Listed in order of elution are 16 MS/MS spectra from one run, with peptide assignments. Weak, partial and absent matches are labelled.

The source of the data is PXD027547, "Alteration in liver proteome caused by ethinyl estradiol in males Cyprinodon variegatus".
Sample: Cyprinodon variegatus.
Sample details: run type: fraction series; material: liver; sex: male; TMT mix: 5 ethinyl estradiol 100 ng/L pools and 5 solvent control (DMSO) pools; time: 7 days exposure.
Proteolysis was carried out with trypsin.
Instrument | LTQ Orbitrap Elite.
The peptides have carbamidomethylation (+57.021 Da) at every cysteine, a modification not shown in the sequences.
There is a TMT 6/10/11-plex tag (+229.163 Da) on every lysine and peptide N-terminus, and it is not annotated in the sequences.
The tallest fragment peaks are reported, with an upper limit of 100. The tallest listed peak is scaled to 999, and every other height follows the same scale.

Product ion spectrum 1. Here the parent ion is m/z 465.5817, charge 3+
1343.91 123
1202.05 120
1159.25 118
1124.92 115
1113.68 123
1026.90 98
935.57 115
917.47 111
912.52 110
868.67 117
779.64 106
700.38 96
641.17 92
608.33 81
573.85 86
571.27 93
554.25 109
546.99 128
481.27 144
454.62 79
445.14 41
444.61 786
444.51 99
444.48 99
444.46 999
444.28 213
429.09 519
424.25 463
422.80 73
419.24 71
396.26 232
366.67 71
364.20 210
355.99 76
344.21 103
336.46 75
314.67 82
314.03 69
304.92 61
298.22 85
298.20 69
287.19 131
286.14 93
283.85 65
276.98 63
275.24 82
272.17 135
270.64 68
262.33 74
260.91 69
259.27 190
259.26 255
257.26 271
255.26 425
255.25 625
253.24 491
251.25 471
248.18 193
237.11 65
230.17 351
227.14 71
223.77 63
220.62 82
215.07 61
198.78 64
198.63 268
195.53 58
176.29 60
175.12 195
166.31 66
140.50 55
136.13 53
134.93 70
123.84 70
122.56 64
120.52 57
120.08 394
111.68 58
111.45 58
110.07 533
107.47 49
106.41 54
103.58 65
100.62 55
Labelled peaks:
175.12: y1
571.27: y4
286.14: y4(2+)
287.19: b1
424.25: b2
314.67: b4(2+)
481.27: b7(2+)
554.25: y4-NH3
396.26: a2
110.07: imm. H
120.08: imm. F
230.17: tag ion
Candidate peptides:
1. GHFGPVHCVR (confidence 0.45)

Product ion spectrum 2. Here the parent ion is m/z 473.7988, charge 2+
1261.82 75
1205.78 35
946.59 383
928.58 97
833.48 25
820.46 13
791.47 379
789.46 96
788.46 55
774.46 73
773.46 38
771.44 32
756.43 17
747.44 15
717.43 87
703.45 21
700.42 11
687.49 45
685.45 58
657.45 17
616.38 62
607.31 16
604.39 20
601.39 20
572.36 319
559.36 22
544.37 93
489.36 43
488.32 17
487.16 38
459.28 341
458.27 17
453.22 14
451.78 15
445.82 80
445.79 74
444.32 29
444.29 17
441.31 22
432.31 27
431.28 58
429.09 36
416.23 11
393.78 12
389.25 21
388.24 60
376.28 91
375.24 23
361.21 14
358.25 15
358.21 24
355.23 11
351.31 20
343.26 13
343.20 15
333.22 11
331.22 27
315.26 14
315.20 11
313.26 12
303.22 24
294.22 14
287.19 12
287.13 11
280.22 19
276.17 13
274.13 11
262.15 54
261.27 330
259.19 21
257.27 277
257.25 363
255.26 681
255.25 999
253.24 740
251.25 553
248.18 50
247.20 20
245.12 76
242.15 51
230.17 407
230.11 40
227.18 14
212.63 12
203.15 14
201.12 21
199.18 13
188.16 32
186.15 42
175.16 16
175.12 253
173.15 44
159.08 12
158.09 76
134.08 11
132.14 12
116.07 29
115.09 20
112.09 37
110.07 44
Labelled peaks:
175.12: y1
262.15: y2
375.24: y3
488.32: y4
559.36: y5
616.38: y6
331.22: b1
388.24: b2
459.28: b3
572.36: b4
685.45: b5
158.09: y1-NH3
245.12: y2-NH3
358.21: y3-NH3
303.22: a1
431.28: a3
544.37: a4
657.45: a5
946.59: p
112.09: imm. R-NH3
230.17: tag ion
Candidate peptides:
1. TGALLSR (confidence 0.90)
Calculated mass: 945.5810 Da

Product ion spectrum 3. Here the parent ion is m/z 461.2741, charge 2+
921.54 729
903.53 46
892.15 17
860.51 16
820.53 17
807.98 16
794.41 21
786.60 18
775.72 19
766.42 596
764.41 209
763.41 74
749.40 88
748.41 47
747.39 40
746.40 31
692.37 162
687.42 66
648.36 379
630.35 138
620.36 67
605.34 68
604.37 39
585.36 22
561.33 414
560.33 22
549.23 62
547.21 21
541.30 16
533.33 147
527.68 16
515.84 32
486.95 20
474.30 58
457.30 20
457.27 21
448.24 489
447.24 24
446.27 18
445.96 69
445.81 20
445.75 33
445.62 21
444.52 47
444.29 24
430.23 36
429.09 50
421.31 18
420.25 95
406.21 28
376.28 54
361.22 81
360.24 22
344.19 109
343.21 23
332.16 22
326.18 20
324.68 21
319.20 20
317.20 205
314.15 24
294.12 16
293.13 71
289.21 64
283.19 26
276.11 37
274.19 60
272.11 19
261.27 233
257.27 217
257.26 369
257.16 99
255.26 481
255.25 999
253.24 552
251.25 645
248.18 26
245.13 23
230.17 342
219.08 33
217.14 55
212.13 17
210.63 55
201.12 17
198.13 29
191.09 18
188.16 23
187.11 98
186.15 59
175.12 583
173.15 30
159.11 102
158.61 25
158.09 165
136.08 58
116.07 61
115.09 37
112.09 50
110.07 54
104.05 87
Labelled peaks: nothing assigned
Candidate peptides: unassigned

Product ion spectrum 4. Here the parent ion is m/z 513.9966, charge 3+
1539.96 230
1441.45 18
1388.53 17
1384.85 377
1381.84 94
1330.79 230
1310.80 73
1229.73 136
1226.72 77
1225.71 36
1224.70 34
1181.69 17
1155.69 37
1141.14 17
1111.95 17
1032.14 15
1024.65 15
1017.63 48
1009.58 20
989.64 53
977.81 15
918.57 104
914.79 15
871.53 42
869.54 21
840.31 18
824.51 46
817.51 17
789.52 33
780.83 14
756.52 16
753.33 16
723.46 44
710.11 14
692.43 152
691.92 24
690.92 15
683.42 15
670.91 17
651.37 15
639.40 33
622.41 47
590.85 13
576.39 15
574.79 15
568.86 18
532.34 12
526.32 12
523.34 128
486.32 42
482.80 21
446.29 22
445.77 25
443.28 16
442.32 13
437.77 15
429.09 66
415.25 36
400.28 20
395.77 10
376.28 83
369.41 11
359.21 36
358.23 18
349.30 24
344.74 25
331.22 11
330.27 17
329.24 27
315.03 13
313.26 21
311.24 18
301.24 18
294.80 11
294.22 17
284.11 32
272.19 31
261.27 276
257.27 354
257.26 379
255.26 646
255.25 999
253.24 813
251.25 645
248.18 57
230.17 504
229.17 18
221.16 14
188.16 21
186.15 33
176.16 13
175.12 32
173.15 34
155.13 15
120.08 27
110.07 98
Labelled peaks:
376.28: y1
523.34: y2
622.41: y3
723.46: y4
824.51: y5
359.21: b1
817.51: b3
918.57: b4
1017.63: b5
331.22: a1
789.52: a3
989.64: a5
120.08: imm. F
230.17: tag ion
Candidate peptides:
1. EKTTVFK (confidence 0.90)
Calculated mass: 1538.9641 Da

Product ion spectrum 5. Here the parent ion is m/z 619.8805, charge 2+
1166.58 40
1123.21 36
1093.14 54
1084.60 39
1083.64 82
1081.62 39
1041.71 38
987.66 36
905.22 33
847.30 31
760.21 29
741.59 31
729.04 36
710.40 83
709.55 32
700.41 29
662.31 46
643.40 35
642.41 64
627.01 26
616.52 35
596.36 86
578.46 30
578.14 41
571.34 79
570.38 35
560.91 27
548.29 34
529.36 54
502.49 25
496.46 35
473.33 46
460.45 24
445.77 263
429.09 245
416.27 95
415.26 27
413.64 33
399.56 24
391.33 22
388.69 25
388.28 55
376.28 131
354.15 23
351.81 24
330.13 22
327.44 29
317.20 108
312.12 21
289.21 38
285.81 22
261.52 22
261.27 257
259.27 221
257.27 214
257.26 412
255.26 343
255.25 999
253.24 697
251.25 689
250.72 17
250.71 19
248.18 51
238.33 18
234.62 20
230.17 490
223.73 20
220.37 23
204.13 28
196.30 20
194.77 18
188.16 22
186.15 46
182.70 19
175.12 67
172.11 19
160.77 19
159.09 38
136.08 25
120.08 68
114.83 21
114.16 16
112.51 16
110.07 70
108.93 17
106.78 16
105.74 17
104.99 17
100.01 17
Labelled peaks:
376.28: y1
596.36: y3
710.40: y4
416.27: b2
529.36: b3
643.40: b4
700.41: b5
388.28: a2
136.08: imm. Y
230.17: tag ion
Candidate peptides:
1. VSLNGYK (confidence 0.50)

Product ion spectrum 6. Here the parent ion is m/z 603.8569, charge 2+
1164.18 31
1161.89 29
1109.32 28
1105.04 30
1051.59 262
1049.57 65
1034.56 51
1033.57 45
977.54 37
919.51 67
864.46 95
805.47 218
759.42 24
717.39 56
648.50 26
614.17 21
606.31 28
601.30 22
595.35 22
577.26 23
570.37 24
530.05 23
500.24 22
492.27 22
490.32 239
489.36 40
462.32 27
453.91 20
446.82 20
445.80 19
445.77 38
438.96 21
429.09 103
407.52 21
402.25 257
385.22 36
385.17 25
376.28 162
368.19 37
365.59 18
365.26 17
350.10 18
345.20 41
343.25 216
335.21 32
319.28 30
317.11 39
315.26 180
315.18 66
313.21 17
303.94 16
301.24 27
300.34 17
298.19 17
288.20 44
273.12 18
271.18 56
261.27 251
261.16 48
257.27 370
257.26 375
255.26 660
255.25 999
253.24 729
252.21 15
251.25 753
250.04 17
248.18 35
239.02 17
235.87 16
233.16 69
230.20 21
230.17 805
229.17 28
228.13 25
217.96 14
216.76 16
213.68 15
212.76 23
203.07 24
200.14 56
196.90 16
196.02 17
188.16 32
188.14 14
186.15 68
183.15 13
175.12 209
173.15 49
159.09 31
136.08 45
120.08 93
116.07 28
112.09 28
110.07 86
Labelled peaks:
175.12: y1
288.20: y2
402.25: y3
717.39: y6
864.46: y7
343.25: b1
490.32: b2
805.47: b5
919.51: b6
271.18: y2-NH3
385.22: y3-NH3
500.24: y4-NH3
315.26: a1
462.32: a2
595.35: p-NH3(2+)
112.09: imm. R-NH3
120.08: imm. F
230.17: tag ion
Candidate peptides:
1. IFLSDNIR (confidence 0.40)

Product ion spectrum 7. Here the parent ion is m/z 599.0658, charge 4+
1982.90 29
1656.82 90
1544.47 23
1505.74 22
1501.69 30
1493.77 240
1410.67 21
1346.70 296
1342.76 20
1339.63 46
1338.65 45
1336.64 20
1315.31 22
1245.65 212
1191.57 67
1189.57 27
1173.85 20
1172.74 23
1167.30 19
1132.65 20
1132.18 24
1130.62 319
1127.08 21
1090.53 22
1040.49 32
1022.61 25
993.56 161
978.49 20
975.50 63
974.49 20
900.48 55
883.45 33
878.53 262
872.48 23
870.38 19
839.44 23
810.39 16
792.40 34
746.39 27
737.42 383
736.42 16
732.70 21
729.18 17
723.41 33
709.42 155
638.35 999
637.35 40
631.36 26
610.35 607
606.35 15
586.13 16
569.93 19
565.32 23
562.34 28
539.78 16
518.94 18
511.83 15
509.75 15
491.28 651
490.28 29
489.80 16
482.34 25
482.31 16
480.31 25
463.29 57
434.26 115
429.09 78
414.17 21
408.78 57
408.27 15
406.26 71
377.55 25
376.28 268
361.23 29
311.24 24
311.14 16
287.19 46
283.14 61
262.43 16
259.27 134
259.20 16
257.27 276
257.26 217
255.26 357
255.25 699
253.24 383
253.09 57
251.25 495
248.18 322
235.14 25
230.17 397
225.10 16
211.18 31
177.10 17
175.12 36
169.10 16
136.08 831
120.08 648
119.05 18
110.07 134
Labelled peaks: nothing assigned
Candidate peptides: none found

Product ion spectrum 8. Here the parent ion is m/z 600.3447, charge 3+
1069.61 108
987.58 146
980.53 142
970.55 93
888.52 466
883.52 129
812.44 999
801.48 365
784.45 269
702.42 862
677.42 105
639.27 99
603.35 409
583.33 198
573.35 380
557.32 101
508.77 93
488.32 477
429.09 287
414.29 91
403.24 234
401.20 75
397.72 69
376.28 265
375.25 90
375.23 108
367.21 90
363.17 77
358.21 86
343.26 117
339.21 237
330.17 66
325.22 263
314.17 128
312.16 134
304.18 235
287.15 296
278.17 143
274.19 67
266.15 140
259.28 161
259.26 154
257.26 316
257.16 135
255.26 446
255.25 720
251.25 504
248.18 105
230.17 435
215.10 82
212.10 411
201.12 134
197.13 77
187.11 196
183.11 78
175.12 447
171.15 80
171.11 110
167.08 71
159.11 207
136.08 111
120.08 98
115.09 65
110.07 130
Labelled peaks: nothing assigned
Candidate peptides: none found

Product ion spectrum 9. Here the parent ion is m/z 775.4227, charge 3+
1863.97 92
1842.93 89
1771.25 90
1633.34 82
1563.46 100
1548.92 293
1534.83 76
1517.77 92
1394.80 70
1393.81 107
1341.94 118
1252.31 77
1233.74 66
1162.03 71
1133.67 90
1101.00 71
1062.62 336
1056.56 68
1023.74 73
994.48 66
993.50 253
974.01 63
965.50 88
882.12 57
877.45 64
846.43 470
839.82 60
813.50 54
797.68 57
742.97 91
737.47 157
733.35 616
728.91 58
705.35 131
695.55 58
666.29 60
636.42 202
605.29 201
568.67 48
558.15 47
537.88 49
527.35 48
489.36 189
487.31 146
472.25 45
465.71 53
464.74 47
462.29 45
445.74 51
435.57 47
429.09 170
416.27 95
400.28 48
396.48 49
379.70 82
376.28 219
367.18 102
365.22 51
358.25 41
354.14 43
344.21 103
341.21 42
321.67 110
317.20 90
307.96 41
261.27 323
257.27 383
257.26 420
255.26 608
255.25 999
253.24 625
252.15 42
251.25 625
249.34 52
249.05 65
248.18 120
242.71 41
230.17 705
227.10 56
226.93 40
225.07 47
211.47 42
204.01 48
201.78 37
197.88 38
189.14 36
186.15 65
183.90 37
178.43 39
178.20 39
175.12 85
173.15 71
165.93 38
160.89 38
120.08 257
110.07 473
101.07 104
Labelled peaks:
376.28: y1
489.36: y2
636.42: y3
737.47: y4
344.21: b1
605.29: b3
733.35: b4
846.43: b5
993.50: b6
705.35: a4
965.50: a6
354.14: TDH internal
101.07: imm. Q
110.07: imm. H
120.08: imm. F
230.17: tag ion
Candidate peptides:
1. NTCQLFIQTDHTFLK (confidence 0.98)
Calculated mass: 2323.2400 Da

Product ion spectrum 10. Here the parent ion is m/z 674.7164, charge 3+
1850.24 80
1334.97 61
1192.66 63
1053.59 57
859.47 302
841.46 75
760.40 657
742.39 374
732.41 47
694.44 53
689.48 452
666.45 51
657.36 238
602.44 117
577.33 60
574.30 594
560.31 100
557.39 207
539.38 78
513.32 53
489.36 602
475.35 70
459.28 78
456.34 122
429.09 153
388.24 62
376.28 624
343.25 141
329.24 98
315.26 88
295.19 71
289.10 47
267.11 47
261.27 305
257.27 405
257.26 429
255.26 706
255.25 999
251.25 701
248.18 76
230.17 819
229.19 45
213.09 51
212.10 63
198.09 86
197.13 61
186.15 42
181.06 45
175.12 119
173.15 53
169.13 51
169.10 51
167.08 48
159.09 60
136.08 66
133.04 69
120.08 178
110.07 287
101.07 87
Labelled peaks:
376.28: y1
489.36: y2
602.44: y3
689.48: y4
388.24: b2
459.28: b3
574.30: b4
760.40: b6
859.47: b7
742.39: b6-H2O
841.46: b7-H2O
732.41: a6
101.07: imm. Q
133.04: imm. C(cam)
230.17: tag ion
Candidate peptides:
1. SAADVSVQCSVSLLK (confidence 0.99)
Calculated mass: 2021.1233 Da

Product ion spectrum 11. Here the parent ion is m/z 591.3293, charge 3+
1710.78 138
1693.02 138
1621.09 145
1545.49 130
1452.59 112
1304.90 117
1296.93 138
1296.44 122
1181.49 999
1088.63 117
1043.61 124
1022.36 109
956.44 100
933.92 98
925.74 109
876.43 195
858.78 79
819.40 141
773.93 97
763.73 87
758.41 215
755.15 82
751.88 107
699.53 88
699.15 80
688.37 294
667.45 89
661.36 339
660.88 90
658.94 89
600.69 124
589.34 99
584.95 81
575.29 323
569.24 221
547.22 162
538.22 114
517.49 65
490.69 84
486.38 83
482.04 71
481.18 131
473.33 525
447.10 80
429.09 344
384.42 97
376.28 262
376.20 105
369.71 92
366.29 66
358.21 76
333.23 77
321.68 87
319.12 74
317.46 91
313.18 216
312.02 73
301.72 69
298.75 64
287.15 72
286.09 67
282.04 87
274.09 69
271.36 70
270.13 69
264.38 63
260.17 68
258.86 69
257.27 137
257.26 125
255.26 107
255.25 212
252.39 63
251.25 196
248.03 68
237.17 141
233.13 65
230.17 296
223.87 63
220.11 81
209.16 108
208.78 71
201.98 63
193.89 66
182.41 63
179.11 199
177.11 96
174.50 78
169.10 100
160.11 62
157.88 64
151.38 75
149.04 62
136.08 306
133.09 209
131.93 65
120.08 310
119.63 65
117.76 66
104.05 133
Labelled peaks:
376.28: y1
473.33: y2
237.17: y2(2+)
575.29: b3
688.37: b4
819.40: b5
876.43: b6
104.05: imm. M
120.08: imm. F
136.08: imm. Y
230.17: tag ion
Candidate peptides:
1. DTELMGYFIPK (confidence 0.85)
Calculated mass: 1770.9632 Da

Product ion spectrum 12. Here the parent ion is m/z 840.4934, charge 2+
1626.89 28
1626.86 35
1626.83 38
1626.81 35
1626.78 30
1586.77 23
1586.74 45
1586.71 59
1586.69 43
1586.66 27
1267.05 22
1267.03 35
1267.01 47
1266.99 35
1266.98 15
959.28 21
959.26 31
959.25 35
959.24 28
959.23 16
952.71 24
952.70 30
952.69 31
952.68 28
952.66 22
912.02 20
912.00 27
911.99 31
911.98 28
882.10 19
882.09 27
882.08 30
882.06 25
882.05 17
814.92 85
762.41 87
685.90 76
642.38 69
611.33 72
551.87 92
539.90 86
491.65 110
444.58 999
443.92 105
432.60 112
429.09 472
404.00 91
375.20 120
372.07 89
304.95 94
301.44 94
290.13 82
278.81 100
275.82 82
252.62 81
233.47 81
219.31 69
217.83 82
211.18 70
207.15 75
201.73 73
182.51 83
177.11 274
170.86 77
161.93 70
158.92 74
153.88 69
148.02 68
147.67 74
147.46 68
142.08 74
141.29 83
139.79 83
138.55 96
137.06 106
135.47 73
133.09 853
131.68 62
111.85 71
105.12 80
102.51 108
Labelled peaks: nothing assigned
Candidate peptides: unassigned

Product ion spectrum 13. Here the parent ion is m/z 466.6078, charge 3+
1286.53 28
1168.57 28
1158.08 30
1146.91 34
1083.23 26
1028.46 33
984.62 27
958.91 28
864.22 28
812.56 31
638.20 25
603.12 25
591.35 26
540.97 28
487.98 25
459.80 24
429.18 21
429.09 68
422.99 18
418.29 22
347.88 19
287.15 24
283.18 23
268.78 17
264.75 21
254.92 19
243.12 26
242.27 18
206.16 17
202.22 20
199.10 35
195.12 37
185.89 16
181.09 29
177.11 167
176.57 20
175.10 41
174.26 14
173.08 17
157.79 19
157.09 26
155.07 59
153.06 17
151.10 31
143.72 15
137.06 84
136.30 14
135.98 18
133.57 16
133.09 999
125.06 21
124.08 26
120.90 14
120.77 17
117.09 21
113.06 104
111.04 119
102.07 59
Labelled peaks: nothing assigned
Candidate peptides: unidentified

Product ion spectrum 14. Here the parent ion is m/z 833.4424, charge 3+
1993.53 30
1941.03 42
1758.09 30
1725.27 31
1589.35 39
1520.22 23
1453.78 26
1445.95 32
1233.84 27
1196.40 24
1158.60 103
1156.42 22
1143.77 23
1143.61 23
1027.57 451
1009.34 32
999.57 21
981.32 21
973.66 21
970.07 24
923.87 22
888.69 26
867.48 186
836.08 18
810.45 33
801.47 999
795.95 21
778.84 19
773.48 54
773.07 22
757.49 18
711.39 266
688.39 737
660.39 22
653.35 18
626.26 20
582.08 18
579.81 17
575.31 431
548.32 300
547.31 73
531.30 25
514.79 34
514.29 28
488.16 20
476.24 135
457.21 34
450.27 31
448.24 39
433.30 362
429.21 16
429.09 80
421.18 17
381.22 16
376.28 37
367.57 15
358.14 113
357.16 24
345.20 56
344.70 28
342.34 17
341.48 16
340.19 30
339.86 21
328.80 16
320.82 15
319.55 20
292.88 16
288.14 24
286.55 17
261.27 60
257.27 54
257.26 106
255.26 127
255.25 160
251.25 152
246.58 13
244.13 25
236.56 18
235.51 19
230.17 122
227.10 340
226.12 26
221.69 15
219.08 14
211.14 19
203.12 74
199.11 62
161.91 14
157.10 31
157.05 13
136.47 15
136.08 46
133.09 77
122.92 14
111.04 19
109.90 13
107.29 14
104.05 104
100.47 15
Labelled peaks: nothing assigned
Candidate peptides: none found

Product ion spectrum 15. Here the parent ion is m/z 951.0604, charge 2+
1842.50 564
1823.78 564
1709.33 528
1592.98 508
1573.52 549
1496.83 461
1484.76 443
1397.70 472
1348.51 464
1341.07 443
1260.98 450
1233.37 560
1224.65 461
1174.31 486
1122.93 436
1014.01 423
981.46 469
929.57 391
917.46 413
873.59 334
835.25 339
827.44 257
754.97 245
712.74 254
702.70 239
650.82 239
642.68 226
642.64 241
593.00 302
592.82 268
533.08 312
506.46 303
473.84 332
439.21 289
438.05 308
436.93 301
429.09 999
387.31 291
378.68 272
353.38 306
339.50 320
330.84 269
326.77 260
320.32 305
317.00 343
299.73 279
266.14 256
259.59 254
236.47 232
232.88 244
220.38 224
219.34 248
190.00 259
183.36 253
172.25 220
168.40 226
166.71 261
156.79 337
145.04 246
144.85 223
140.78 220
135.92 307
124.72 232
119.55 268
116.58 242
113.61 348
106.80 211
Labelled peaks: nothing assigned
Candidate peptides: unknown

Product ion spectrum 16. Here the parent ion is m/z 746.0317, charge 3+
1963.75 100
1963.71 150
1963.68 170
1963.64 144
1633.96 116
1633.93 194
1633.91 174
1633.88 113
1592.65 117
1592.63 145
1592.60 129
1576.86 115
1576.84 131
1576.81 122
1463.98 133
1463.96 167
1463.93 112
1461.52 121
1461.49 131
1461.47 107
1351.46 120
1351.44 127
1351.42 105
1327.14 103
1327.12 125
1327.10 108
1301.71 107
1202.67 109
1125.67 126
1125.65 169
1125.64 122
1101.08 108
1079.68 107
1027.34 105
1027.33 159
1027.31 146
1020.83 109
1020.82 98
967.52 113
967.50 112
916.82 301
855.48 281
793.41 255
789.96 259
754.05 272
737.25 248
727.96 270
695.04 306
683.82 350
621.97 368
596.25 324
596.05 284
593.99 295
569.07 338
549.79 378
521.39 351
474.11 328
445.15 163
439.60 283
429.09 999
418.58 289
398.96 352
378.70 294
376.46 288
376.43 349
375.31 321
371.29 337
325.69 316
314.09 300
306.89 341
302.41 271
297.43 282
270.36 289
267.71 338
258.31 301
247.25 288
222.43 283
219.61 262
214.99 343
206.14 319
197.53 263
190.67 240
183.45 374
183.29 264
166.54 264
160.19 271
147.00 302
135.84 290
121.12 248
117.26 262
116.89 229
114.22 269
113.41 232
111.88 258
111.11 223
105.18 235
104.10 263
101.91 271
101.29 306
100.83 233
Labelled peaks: nothing assigned
Candidate peptides: unassigned